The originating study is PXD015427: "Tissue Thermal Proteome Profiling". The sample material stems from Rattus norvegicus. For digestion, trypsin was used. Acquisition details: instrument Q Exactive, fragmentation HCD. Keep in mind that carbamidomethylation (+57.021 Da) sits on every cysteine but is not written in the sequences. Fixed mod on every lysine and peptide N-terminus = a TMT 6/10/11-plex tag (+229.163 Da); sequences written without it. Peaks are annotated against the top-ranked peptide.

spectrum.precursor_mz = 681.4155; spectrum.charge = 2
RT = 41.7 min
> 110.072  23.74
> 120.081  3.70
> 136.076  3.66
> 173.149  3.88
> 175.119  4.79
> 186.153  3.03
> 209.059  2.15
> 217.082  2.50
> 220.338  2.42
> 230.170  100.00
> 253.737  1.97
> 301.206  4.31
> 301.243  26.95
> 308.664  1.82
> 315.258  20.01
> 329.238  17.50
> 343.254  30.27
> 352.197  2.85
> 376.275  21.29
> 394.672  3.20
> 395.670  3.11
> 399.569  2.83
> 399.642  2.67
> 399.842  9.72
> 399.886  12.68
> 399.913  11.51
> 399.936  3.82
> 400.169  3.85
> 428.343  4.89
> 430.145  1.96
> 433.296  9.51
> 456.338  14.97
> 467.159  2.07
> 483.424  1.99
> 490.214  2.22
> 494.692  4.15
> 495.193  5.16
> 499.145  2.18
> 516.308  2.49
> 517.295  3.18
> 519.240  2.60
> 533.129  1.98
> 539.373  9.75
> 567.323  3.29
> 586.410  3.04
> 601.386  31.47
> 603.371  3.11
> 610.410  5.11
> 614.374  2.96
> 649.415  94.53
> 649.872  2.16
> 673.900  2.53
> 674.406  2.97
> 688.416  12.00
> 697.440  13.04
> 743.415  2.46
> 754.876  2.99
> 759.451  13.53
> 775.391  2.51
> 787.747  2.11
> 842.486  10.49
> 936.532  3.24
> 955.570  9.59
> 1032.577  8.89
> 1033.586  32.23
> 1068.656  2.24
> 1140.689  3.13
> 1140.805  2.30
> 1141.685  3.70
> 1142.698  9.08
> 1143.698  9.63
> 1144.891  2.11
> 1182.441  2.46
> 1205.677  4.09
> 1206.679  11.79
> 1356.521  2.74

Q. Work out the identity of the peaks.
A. 376.275: y_1 +K | 433.296: y_2 +G | 601.386: y_4 +PA | 688.416: y_5 +S | 759.451: y_6 +A | 343.254: b_1 +L | 456.338: b_2 +L | 603.371: b_3 +M(ox) | 674.406: b_4 +A | 842.486: y_7-CH4SO | 955.570: y_8-CH4SO | 539.373: b_3-CH4SO | 610.410: b_4-CH4SO | 697.440: b_5-CH4SO | 315.258: a_1 | 428.343: a_2 | 649.415: precursor-CH4SO(2+) | 230.170: tag ion

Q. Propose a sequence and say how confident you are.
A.
1) LLM(ox)ASPAGK | very strong, 99%

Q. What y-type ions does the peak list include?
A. y1, y2, y4, y5 and y6.

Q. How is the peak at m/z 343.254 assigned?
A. That's b_1 at m/z 343.254, in other words the first residue (L), charge 1+.

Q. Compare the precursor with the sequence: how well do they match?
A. Computed m/z 681.4150, giving +0.8 ppm error.

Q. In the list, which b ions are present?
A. b1, b2, b3 and b4.